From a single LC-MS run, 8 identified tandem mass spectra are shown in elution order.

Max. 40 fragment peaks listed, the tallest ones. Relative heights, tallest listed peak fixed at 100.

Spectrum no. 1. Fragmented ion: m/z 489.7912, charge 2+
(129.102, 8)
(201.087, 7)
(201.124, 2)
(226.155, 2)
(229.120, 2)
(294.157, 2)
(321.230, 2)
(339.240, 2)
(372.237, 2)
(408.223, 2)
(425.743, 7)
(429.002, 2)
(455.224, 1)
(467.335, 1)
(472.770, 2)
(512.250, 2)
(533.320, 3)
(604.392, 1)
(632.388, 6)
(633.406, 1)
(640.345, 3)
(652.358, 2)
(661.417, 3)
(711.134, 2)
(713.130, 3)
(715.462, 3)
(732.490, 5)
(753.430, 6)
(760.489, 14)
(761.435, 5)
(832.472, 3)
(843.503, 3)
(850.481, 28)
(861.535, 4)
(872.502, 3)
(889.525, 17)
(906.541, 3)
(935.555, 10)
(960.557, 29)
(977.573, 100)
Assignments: {"y4+": 455.224, "y5+": 512.250, "y6+": 640.345, "y7+": 753.430, "y8+": 850.481, "y8++": 425.743, "b2+": 226.155, "b3+": 339.240, "b4+": 467.335, "b6+": 661.417, "b7+": 760.489, "b8+": 889.525, "y2-H2O+": 201.087, "y8-H2O+": 832.472, "b3-H2O+": 321.230, "b7-NH3++": 372.237, "b8-NH3+": 872.502, "a7+": 732.490, "a8+": 861.535, "internal GHV": 294.157, "internal PLKGH": 533.320, "internal PLKGHV": 632.388}
Best candidate: KPLKGHVEA
Match probability: 99%
Lower-ranked matches: nothing close
Precursor error: +2.1 ppm | Intensity explained: 40% | Species: Homo sapiens | Neutral mass: 977.568 Da

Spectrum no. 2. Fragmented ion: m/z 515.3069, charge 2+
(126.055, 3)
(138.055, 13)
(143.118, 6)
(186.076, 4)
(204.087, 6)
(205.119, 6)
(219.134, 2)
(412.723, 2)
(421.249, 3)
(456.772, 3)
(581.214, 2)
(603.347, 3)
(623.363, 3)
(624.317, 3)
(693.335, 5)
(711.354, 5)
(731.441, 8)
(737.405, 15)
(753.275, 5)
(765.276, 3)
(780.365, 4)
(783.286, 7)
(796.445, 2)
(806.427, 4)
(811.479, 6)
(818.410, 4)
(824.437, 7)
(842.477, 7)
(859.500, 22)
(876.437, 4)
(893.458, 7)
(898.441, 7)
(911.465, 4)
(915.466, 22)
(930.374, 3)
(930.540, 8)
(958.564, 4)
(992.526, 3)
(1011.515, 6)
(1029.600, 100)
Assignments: {"y2+": 219.134, "y5+": 603.347, "y6+": 731.441, "y7+": 859.500, "y8+": 958.564, "b7+": 811.479, "b8++": 456.772, "y7-NH3+": 842.477, "y7-H2O++": 421.249, "a2+": 143.118, "precursor+": 1029.600}
Best candidate: AVQKRVETV
Match probability: 99%
Lower-ranked matches: nothing close
Precursor error: +1.4 ppm | Intensity explained: 50% | Species: Homo sapiens | Neutral mass: 1028.599 Da
Likely also present: IPRQQNSSV (2+, m/z 514.78): y2+ 205.119, b5+ 623.363, b6+ 737.405, y7+ 818.410, b7+ 824.437, b8+ 911.465, y8+ 915.466

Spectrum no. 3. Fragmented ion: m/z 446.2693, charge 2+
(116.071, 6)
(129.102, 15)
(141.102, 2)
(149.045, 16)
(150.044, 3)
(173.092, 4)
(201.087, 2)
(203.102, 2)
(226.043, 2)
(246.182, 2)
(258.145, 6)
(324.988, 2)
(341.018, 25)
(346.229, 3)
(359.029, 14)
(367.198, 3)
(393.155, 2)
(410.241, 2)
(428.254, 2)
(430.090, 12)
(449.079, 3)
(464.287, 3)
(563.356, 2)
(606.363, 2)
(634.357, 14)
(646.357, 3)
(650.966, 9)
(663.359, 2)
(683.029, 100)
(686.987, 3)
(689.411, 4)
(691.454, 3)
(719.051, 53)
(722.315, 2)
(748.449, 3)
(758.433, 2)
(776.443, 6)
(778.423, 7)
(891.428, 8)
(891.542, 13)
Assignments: {"y2+": 246.182, "y4+": 464.287, "y5+": 563.356, "y6+": 691.454, "y6++": 346.229, "b2+": 201.087, "b4+": 428.254, "b6+": 646.357, "b4-H2O+": 410.241, "a2+": 173.092}
Best candidate: AEKVFAKV
Match probability: 90%
Lower-ranked matches: nothing close
Precursor error: +1.7 ppm | Intensity explained: 7% | Species: Homo sapiens | Neutral mass: 890.524 Da

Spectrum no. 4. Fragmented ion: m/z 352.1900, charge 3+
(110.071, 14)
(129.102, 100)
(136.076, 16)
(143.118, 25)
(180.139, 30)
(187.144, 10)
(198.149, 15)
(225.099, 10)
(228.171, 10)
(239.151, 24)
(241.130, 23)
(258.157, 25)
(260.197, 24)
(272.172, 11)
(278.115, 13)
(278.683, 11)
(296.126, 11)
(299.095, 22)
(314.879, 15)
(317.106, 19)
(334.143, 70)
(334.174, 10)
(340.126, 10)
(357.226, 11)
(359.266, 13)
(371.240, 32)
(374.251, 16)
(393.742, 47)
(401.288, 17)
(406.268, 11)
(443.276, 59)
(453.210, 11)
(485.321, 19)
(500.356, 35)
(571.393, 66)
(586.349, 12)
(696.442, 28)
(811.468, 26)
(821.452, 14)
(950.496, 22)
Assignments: {"y2+": 260.197, "y3+": 359.266, "y3++": 180.139, "y6+": 696.442, "y7+": 811.468, "immonium H": 110.071}
Best candidate: NEDSHIVKI
Match probability: 90%
Lower-ranked matches: nothing close
Precursor error: +2.6 ppm | Intensity explained: 14% | Species: Homo sapiens | Neutral mass: 1053.548 Da
Likely also present: TRVKAVRIL (3+, m/z 352.57): b2+ 258.157, b3+ 357.226, y3+ 401.288, b4+ 485.321, y4+ 500.356, y5+ 571.393

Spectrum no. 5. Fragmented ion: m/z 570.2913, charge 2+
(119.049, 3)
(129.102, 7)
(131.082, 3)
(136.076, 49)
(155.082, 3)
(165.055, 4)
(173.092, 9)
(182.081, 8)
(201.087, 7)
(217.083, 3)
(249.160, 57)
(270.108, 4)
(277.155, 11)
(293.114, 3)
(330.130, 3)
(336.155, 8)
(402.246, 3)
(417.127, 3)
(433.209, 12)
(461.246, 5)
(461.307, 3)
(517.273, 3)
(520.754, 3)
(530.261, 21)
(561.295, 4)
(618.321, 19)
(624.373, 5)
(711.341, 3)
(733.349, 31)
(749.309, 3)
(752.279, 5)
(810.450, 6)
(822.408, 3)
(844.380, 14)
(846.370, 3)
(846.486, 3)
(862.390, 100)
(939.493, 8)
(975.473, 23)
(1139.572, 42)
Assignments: {"y4+": 461.307, "y5+": 624.373, "y6+": 810.450, "y7+": 939.493, "b2+": 201.087, "b3+": 330.130, "y7-H2O++": 461.246, "a2+": 173.092, "precursor+": 1139.572, "immonium Y": 136.076}
Best candidate: AEEWYKSKV
Match probability: 99%
Lower-ranked matches: nothing close
Precursor error: +1.9 ppm | Intensity explained: 27% | Species: Homo sapiens | Neutral mass: 1138.568 Da
Likely also present: YLEDTDRNL (2+, m/z 569.77): b2+ 277.155, y3+ 402.246, y4+ 517.273, y5+ 618.321, y6+ 733.349, y7+ 862.390, y8+ 975.473

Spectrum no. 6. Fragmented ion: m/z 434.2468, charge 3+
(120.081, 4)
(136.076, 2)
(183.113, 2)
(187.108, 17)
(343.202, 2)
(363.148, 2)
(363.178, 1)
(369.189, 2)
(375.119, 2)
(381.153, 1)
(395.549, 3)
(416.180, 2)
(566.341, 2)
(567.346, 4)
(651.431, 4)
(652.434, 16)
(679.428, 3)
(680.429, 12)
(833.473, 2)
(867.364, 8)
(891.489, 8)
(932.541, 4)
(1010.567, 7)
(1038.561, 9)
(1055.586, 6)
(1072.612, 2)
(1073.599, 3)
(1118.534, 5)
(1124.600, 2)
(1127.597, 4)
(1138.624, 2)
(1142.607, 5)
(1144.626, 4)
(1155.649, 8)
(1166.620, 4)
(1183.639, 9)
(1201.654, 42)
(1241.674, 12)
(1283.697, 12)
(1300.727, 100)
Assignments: {"y8+": 932.541, "y10+": 1144.626, "b3+": 369.189, "b9+": 1055.586, "b10+": 1183.639, "y10-NH3+": 1127.597, "b7-H2O+": 833.473, "b8-NH3+": 891.489, "b9-NH3+": 1038.561, "b10-NH3+": 1166.620, "a10+": 1155.649, "precursor+": 1300.727, "immonium F": 120.081}
Best candidate: RPDRGRLGFQV
Match probability: 90%
Lower-ranked matches: nothing close
Precursor error: +2.0 ppm | Intensity explained: 48% | Species: Homo sapiens | Neutral mass: 1299.719 Da

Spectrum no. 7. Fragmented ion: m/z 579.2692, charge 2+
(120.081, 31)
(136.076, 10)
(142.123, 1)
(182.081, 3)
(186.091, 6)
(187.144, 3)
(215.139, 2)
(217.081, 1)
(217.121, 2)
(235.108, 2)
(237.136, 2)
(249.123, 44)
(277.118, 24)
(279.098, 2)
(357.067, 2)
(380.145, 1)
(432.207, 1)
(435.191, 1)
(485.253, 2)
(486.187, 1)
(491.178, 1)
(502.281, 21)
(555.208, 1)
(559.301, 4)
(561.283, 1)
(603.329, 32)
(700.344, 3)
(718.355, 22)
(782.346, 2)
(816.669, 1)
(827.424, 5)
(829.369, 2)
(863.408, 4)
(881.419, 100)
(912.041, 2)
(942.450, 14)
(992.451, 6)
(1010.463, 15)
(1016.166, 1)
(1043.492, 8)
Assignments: {"y2+": 249.123, "y4+": 502.281, "y5+": 603.329, "y6+": 718.355, "y7+": 881.419, "y8+": 1010.463, "b2+": 277.118, "b4+": 555.208, "y4-NH3+": 485.253, "y6-H2O+": 700.344, "y7-H2O+": 863.408, "y7-H2O++": 432.207, "y8-H2O+": 992.451, "internal DT": 217.081, "internal YD": 279.098, "internal YDT": 380.145, "immonium F": 120.081, "immonium Y": 136.076}
Best candidate: FEYDTPRMV
Match probability: 99%
Lower-ranked matches: nothing close
Precursor error: +1.3 ppm | Intensity explained: 83% | Species: Homo sapiens | Neutral mass: 1156.524 Da

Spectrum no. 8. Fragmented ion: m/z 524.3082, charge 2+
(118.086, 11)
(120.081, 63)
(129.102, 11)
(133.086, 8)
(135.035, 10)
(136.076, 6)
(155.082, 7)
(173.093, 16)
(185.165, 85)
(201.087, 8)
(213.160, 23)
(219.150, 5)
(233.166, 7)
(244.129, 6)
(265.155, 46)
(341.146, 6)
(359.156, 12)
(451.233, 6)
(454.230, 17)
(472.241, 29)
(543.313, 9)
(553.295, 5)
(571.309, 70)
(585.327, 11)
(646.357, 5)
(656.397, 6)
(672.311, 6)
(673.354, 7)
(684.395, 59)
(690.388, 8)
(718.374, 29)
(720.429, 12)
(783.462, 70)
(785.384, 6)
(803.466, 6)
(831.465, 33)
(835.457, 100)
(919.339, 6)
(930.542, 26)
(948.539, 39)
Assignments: {"y1+": 118.086, "y2+": 265.155, "y6+": 720.429, "y7+": 835.457, "y8+": 948.539, "b2+": 213.160, "b5+": 571.309, "b6+": 684.395, "b7+": 783.462, "b5-H2O+": 553.295, "a2+": 185.165, "a5+": 543.313, "a6+": 656.397, "internal DK": 244.129, "internal DDK": 359.156, "internal LDDK": 472.241, "immonium F": 120.081}
Best candidate: VLDDKLVFV
Match probability: 98%
Lower-ranked matches: nothing close
Precursor error: +0.6 ppm | Intensity explained: 72% | Species: Homo sapiens | Neutral mass: 1046.602 Da

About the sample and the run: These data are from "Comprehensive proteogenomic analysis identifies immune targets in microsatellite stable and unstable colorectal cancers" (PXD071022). The sample was taken from Homo sapiens. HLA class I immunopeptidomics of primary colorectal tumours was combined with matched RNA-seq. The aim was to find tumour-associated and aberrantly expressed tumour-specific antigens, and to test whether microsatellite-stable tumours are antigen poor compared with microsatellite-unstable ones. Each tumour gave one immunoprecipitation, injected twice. Experimental condition: material: primary tumor tissue (large intestine); clinical group: mucinous adenocarcinoma; extract: HLA class I peptides (W6/32 immunoprecipitation). No digest: the peptides were measured without adding a protease. Which instrument? Orbitrap Ascend.